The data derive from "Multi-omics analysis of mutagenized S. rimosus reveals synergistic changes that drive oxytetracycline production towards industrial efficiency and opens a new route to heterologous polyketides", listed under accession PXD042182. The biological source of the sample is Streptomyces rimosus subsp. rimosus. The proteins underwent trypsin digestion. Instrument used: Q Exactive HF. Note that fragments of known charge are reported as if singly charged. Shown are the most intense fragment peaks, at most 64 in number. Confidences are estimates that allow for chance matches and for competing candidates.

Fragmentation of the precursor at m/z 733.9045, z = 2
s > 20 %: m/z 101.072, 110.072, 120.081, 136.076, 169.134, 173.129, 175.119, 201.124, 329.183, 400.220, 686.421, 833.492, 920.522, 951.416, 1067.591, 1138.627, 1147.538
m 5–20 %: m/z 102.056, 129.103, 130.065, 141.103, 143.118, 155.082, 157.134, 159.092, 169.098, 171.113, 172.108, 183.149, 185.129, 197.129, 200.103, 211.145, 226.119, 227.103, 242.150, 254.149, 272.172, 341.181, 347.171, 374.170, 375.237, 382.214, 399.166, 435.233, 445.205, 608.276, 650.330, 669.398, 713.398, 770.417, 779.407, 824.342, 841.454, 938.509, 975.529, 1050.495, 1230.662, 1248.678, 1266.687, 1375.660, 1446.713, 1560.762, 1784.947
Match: SLQAFSFPLTSLR (0.99)
Elemental formula: C68H107N17O19
Monoisotopic mass: 1465.7929 Da
Bond coverage: 8 of 12
From protein: CDP-glycerol:poly(Glycerophosphate) glycerophosphotransferase (tagF1, A0ABY3Z5T2)
Location: 429-441
Species: Streptomyces rimosus
Order taken from the database: S1-L2, P8-T10, S11-L12
What each peak is:
101.07,imm(Q)
120.08,imm(F)
172.11,internal-QA-CO
173.13,a2
175.12,y1
183.15,internal-PL-CO
200.10,internal-QA
201.12,b2
211.15,internal-PL
242.15,internal-LQ
329.18,b3
347.17,internal-QAF
375.24,y3
382.21,b4-H2O
400.22,b4
669.40,y6-NH3
686.42,y6
833.49,y7
920.52,y8
1067.59,y9
1138.63,y10
1248.68,y11-H2O
1266.69,y11